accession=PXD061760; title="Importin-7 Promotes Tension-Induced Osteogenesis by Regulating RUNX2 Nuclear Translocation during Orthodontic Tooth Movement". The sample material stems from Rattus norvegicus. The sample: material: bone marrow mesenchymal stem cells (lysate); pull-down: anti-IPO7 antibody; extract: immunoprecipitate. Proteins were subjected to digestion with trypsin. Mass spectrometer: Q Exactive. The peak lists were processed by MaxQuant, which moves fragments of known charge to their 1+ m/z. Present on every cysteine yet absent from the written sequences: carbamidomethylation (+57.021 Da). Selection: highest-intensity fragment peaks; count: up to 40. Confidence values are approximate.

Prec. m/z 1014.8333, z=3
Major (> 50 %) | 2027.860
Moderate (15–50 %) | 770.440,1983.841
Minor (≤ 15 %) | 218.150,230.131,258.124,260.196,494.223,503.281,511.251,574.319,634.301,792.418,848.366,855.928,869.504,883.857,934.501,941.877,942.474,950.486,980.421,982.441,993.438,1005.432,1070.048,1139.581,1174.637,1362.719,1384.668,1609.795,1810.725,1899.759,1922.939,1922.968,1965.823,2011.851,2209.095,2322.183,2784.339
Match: not identified
Observed mass: 3041.478 Da